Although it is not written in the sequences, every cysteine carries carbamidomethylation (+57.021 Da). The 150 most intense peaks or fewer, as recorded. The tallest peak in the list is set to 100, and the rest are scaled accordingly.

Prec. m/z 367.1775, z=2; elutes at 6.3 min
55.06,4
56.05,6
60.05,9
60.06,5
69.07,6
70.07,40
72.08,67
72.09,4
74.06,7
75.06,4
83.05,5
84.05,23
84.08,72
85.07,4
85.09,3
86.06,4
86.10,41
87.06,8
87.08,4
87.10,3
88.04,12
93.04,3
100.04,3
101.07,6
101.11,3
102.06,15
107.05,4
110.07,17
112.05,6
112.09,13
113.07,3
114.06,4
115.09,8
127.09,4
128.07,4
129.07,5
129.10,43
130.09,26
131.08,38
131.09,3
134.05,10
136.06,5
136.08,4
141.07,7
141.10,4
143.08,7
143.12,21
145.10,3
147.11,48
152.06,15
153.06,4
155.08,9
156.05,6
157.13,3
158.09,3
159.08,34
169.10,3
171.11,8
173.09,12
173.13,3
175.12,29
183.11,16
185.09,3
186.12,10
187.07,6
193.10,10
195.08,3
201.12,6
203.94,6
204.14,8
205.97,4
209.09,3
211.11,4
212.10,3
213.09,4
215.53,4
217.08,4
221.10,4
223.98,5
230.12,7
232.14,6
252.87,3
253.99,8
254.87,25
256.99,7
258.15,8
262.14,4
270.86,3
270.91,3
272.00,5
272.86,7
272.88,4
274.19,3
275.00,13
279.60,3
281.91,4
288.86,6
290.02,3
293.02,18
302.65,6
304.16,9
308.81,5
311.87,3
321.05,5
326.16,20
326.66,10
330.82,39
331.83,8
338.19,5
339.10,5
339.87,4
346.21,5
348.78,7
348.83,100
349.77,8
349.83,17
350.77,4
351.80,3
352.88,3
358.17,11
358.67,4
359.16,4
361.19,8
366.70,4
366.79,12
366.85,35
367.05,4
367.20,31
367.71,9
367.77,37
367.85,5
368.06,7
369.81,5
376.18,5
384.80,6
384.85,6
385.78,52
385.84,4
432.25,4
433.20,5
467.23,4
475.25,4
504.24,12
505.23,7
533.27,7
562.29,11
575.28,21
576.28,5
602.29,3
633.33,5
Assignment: SAAAEER
Posterior probability: 90%
Mods: none
Formula: C28H48N10O13
Monoisotopic mass: 732.3402 Da
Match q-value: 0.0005
Source protein: Septin-7 (SEPTIN7, Q16181)
Stretches of unproven order: S1-A2
Annotated peaks:
60.05,a1
84.05,imm E-H2O
102.06,imm E
112.09,imm R-NH3
131.08,a2
141.07,b2-H2O
158.09,y1-NH3
159.08,b2
175.12,y1
212.10,b3-H2O
230.12,b3
304.16,y2
433.20,y3
504.24,y4
575.28,y5
576.28,y5 iso1

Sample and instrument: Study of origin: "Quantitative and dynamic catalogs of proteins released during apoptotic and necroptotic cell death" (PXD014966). The sample originates from Homo sapiens. Sample conditions: time: 3 h; method: label-free. Digestion of the proteins employed trypsin. Fragmentation was done with HCD.